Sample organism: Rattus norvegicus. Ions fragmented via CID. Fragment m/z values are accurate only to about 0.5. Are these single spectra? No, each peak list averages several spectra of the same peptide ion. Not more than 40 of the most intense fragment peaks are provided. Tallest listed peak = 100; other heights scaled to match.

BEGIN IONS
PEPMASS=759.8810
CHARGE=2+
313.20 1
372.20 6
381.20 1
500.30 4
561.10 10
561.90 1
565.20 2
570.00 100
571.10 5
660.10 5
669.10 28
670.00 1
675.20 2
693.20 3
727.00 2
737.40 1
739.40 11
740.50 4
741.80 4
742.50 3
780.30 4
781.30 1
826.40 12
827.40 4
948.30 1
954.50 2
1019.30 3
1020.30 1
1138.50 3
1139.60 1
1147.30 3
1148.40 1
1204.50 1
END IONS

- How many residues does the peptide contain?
  A total of 16 residues.

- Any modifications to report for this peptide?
  Yes, the peptide bears cyclisation to pyroglutamate on Q1.

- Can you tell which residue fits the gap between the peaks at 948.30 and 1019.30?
  The interval measures 71.00 and matches alanine (A), residue mass 71.04.

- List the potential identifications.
  #1 Q(pyro)APTPSQSPAAQGPAK	0.99

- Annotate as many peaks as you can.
  y12++ (570.00), y14++ (669.10), y9 (826.40), y8 (739.40), y12-H2O++ or y12-NH3++ (561.10), y4 (372.20), b8 (780.30), y9 13C (827.40), y5 (500.30), y8 13C (740.50), b11 (1019.30), b12 (1147.30), b7 (693.20), y12 (1138.50), y10 (954.50), b7-H2O (675.20), b6 (565.20), b10 (948.30), b8 13C (781.30), b12 13C (1148.40), y12 13C (1139.60), b11 13C (1020.30), b13 (1204.50)

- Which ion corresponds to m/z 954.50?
  mz=954.50; ion=y10; description=the last 10 residues (QSPAAQGPAK), charge 1+